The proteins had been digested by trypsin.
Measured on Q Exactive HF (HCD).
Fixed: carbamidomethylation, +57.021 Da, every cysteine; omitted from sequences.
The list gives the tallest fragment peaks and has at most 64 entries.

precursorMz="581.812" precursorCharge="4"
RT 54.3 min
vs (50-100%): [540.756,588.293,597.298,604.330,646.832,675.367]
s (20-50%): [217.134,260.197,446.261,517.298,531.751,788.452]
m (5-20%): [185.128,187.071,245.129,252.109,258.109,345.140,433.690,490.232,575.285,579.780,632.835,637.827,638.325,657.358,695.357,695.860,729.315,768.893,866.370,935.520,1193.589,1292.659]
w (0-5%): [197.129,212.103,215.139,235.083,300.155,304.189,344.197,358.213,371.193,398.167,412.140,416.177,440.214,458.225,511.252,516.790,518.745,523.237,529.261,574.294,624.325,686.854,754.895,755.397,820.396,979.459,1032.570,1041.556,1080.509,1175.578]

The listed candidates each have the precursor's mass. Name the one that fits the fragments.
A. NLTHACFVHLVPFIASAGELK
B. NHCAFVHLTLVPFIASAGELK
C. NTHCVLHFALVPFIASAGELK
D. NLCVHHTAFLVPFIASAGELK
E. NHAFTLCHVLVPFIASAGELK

NHCAFVHLTLVPFIASAGELK (B).

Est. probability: 99%
Explained peaks: 185.13 = internal-IA, 187.07 = internal-GE, 197.13 = internal-VP, 215.14 = internal-LT, 217.13 = internal-PF-CO, 235.08 = b2-NH3, 245.13 = internal-PF, 252.11 = b2, 258.11 = internal-AGE, 260.20 = y2, 300.16 = internal-GEL, 344.20 = internal-VPF, 345.14 = internal-SAGE, 358.21 = internal-PFI, 371.19 = internal-AGEL, 412.14 = b3, 433.69 = b7(2+), 446.26 = y4, 490.23 = b8(2+), 516.79 = y10(2+), 517.30 = y5, 531.75 = b9-H2O(2+), 540.76 = b9(2+), 588.29 = b10-H2O(2+), 597.30 = b10(2+), 604.33 = y6, 637.83 = b11-H2O(2+), 638.33 = b11-NH3(2+), 646.83 = b11(2+), 657.36 = y7-H2O, 675.37 = y7, 695.36 = b12(2+), 695.86 = b12(2+) iso1, 729.32 = b6, 768.89 = b13(2+), 788.45 = y8, 866.37 = b7, 935.52 = y9, 979.46 = b8, 1032.57 = y10, 1080.51 = b9, 1175.58 = b10-H2O, 1193.59 = b10, 1292.66 = b11